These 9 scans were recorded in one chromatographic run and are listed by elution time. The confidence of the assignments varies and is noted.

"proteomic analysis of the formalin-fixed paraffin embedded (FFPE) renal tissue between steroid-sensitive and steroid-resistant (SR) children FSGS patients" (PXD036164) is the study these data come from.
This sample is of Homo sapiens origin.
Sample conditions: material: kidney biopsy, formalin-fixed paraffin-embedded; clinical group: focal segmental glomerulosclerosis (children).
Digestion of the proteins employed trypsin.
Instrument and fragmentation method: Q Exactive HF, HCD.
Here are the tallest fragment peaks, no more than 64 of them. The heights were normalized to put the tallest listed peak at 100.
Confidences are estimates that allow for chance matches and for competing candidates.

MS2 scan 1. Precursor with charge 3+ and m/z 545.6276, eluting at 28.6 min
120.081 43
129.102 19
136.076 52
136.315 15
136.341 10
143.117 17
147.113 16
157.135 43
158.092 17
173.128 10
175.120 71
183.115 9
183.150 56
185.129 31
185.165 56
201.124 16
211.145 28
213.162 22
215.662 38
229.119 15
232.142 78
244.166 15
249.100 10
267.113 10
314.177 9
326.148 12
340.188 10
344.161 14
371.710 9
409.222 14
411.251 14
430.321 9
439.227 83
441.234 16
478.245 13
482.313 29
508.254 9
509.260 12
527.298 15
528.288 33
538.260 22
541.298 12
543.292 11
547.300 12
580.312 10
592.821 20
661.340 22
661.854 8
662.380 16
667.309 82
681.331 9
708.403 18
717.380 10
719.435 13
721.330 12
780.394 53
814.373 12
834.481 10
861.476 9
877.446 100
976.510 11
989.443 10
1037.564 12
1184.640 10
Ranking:
* ALEHFTDLYDIK(+14.02)R | 85%
* none of these | 15%
Chemical formula: C75H115N19O22 | Matched intensity: 30% | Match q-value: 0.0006 | Organism: Homo sapiens | Residues whose order the peaks leave open: A1-L2, T6-D7, Y9-D10, I11-K12
Fragment annotation:
* 175.120 = y1+
* 430.321 = y3+
* 215.662 = y3++
* 708.403 = y5+
* 411.251 = y6++
* 1037.564 = y8+
* 1184.640 = y9+
* 592.821 = y9++
* 661.340 = y10++
* 441.234 = y10+++
* 185.129 = b2+
* 314.177 = b3+
* 814.373 = b7+
* 158.092 = y1-NH3+
* 681.331 = b6-H2O+
* 157.135 = a2+
* 120.081 = Imm-F
* 136.076 = Imm-Y

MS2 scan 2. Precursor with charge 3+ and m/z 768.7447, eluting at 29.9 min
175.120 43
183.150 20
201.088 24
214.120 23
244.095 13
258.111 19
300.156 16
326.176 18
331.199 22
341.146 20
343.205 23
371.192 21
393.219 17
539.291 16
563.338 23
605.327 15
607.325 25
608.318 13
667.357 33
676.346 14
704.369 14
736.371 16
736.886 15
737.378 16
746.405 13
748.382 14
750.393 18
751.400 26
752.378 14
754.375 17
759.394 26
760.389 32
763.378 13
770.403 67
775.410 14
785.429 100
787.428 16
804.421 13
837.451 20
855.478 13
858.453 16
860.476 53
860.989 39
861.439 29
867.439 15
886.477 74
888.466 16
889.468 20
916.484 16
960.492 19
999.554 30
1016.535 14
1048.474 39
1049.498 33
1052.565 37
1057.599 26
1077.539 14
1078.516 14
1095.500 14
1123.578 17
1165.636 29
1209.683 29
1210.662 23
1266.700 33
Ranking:
* VNAGDQPGADLGPLITPQAK(+57.02)ER | 20%
* VNAGDQPGADLGPLITPQAKE(+57.02)R | 20%
* none of these | 60%
These differ only in where the modification sits.
Fragment annotation for the first candidate:
* 175.120 = y1+
* 785.429 = y6+
* 393.219 = y6++
* 886.477 = y7+
* 999.554 = y8+
* 860.476 = y16++
* 214.120 = b2+
* 1095.500 = b12+
* 244.095 = internal AGD
* 300.156 = internal ADL
* 341.146 = internal DQP

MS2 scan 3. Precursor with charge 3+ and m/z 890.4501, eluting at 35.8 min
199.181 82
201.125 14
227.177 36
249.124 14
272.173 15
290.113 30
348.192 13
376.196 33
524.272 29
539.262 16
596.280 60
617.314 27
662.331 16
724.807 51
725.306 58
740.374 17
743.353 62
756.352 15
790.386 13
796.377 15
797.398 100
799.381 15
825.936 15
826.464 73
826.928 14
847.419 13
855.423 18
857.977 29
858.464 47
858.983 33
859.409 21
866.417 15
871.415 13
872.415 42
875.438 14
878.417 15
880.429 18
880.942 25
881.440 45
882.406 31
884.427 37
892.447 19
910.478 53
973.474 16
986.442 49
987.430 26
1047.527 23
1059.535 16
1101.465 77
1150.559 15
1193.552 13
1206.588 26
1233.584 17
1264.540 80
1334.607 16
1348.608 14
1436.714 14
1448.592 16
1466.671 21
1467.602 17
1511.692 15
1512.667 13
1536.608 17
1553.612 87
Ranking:
* LGISN(+0.98)HTHVVVYDGEHLGSFYAPR | 80%
* none of these | 20%
Fragment annotation:
* 272.173 = y2+
* 740.374 = y6+
* 797.398 = y7+
* 910.478 = y8+
* 1047.527 = y9+
* 524.272 = y9++
* 1233.584 = y11+
* 617.314 = y11++
* 1348.608 = y12+
* 1511.692 = y13+
* 756.352 = y13++
* 855.423 = y15++
* 973.474 = y17++
* 1193.552 = y21++
* 1436.714 = b13+
* 880.429 = b16++
* 871.415 = b16-H2O++
* 884.427 = precursor-H2O+++

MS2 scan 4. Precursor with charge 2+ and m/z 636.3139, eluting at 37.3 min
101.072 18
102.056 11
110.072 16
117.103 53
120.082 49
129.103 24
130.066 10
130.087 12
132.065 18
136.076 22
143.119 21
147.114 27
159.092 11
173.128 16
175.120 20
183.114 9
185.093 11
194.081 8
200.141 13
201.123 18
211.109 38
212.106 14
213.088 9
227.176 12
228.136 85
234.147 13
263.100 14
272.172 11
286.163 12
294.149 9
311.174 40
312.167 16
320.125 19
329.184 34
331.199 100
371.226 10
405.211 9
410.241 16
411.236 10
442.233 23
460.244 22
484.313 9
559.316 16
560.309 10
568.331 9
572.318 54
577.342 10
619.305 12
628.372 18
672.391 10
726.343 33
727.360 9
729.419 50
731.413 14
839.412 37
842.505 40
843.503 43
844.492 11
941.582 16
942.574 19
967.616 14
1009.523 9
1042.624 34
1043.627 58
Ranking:
* FDGILGM(+31.99)AYPR | 40%
* none of these | 60%
Fragment annotation:
* 175.120 = y1+
* 272.172 = y2+
* 839.412 = y7+
* 1009.523 = y9+
* 263.100 = b2+
* 320.125 = b3+
* 120.082 = Imm-F
* 136.076 = Imm-Y

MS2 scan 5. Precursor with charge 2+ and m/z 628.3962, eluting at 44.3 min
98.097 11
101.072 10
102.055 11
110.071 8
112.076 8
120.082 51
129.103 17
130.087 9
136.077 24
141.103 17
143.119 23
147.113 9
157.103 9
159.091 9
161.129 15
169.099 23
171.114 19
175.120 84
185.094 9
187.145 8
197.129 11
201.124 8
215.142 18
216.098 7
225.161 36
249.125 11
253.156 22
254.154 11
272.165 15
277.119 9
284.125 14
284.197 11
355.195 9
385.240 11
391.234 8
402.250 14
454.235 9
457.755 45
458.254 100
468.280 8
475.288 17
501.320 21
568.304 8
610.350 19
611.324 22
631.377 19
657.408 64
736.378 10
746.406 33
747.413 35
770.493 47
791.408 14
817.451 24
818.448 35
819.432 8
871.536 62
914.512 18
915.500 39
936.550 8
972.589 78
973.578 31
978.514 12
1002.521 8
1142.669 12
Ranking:
* LGITTIK(+27.99)VNIR | 90%
Chemical formula: C56H102N16O16 | Matched intensity: 32% | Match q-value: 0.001 | Organism: Homo sapiens | Residues whose order the peaks leave open: L1-G2, N9-I10
Fragment annotation:
* 175.120 = y1+
* 402.250 = y3+
* 501.320 = y4+
* 657.408 = y5+
* 770.493 = y6+
* 871.536 = y7+
* 972.589 = y8+
* 171.114 = b2+
* 284.197 = b3+
* 385.240 = b4+
* 468.280 = b5-H2O+
* 143.119 = a2+

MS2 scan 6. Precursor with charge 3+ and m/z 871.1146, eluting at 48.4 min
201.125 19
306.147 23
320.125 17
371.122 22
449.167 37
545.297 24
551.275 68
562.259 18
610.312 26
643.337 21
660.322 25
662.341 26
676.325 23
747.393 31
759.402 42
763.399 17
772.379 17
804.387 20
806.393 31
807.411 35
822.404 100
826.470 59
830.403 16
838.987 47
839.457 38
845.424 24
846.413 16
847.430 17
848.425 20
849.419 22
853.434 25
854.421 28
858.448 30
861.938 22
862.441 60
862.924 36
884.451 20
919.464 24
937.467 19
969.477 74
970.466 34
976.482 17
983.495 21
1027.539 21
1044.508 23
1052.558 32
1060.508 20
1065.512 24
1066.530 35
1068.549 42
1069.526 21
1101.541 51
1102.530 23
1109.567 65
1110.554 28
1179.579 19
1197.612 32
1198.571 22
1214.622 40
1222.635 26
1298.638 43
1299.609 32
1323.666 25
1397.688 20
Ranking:
* K(+14.02)LTAGEAC(+57.02)AQGLVTEVFPDSTFQK | 25%
* KLTAGE(+14.02)AC(+57.02)AQGLVTEVFPDSTFQK | 10%
* none of these | 65%
These differ only in where the modification sits.
Fragment annotation for the first candidate:
* 610.312 = y5+
* 822.404 = y7+
* 969.477 = y8+
* 1068.549 = y9+
* 1298.638 = y11+
* 1397.688 = y12+
* 848.425 = y15++
* 845.424 = b8+
* 1044.508 = b10+
* 1101.541 = b11+
* 551.275 = b11++
* 1214.622 = b12+
* 772.379 = b15++
* 804.387 = y7-H2O+
* 1179.579 = y10-H2O+
* 747.393 = y13-NH3++
* 1197.612 = b12-NH3+
* 763.399 = b15-H2O++

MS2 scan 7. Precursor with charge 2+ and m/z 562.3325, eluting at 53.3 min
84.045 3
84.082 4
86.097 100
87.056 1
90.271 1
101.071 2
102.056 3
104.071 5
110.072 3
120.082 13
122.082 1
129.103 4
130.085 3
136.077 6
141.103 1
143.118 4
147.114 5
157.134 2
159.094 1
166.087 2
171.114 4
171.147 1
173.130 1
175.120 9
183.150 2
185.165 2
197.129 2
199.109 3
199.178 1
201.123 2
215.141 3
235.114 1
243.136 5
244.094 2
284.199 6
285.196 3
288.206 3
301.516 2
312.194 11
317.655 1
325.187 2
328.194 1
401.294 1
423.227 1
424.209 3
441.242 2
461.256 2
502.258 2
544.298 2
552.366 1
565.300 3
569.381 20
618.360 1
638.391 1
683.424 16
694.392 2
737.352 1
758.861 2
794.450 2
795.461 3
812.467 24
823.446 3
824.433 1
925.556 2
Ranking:
* (+27.99)-GLIENPALLR | 80%
* none of these | 20%
Fragment annotation:
* 175.120 = y1+
* 288.206 = y2+
* 401.294 = y3+
* 569.381 = y5+
* 285.196 = y5++
* 683.424 = y6+
* 812.467 = y7+
* 925.556 = y8+
* 199.109 = b2+
* 312.194 = b3+
* 441.242 = b4+
* 794.450 = y7-H2O+
* 423.227 = b4-H2O+
* 171.114 = a2+
* 284.199 = a3+
* 215.141 = internal IE-CO
* 243.136 = internal IE
* 244.094 = internal EN
* 84.045 = Imm-E-H2O
* 86.097 = Imm-L/I
* 87.056 = Imm-N
* 102.056 = Imm-E

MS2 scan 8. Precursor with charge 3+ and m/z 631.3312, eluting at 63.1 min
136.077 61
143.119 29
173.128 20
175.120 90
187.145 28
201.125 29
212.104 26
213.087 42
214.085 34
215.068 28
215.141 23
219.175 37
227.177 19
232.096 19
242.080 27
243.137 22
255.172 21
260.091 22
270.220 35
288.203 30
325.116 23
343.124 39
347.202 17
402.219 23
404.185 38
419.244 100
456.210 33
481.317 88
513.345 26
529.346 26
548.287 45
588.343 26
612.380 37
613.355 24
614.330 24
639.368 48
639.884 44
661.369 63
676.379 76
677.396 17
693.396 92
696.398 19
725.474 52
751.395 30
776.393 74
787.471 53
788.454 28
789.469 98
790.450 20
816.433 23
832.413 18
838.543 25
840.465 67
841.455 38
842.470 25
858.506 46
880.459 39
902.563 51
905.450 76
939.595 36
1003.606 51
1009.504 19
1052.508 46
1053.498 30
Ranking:
* K(+28.03)IPNPDFFEDLEPFR | 85%
* none of these | 15%
Chemical formula: C90H130N20O25 | Matched intensity: 35% | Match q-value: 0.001 | Organism: Homo sapiens | Residues whose order the peaks leave open: K1-I2, P3-N4, P5-D6, P13-F14
Fragment annotation:
* 175.120 = y1+
* 419.244 = y3+
* 548.287 = y4+
* 661.369 = y5+
* 776.393 = y6+
* 905.450 = y7+
* 1052.508 = y8+
* 270.220 = b2+
* 481.317 = b4+
* 693.396 = b6+
* 347.202 = b6++
* 840.465 = b7+
* 402.219 = y3-NH3+
* 676.379 = b6-NH3+

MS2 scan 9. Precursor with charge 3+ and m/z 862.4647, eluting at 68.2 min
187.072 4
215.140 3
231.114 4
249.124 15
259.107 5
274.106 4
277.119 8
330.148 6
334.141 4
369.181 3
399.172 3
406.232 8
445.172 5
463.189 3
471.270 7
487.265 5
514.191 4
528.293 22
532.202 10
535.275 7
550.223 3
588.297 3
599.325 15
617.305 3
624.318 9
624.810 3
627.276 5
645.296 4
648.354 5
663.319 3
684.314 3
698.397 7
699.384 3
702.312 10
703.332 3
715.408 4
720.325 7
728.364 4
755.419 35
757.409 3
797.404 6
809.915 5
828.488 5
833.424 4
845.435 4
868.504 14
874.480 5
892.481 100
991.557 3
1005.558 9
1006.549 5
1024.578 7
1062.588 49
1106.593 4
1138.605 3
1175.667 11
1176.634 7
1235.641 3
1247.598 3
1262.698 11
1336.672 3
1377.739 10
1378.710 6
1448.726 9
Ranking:
* GGYDVEIK(+14.02)NITDELGVLGVAGPQAR | 15%
* GGYDVEIKNITDE(+14.02)LGVLGVAGPQAR | 5%
* GGYDVE(+14.02)IKNITDELGVLGVAGPQAR | 5%
* none of these | 75%
These differ only in where the modification sits.
Fragment annotation for the first candidate:
* 471.270 = y4+
* 528.293 = y5+
* 599.325 = y6+
* 698.397 = y7+
* 755.419 = y8+
* 868.504 = y9+
* 1024.578 = y11+
* 809.915 = b15++
* 1106.593 = b22++